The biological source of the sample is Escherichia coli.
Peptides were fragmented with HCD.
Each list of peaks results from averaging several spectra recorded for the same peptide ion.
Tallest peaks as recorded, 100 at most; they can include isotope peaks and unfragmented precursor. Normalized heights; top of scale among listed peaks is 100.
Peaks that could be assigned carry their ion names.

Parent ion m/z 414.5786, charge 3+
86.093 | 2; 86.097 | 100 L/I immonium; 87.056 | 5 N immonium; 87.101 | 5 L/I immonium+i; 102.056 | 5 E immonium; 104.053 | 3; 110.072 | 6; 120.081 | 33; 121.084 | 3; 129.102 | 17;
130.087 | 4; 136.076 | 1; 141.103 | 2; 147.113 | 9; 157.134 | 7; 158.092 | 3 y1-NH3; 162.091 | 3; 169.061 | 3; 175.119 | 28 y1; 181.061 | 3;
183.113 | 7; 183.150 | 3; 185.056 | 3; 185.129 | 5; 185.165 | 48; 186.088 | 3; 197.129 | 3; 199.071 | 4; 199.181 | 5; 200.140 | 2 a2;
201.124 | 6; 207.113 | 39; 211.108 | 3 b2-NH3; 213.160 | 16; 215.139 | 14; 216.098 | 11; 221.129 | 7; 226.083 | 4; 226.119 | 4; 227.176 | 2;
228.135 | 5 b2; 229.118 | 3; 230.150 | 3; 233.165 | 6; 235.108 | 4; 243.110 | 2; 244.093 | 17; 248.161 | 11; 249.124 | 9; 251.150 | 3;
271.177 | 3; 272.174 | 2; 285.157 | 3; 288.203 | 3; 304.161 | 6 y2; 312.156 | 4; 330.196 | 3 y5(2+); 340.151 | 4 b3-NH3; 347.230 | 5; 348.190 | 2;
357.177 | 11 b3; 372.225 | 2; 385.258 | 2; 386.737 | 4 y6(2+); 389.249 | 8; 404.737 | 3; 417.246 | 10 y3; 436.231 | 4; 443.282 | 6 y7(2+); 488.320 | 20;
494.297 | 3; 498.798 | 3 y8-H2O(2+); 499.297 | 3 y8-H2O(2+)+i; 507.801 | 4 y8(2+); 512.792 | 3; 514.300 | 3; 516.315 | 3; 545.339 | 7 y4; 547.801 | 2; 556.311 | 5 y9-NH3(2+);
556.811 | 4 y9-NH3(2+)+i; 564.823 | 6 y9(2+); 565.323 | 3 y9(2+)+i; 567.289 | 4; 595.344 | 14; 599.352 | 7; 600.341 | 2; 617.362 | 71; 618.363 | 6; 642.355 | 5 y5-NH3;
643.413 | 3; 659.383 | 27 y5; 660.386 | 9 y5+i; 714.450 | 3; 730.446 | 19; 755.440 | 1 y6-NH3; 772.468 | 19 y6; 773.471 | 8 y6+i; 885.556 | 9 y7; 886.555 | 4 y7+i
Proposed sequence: INELINKLER
Reliability: high
Formula: C54H96N16O17
Calculated monoisotopic mass: 1240.7139 Da
Bonds covered: 9 of 9
From protein: Ribosome-associated inhibitor A (raiA, P0AD49)
Order not shown by the fragments: none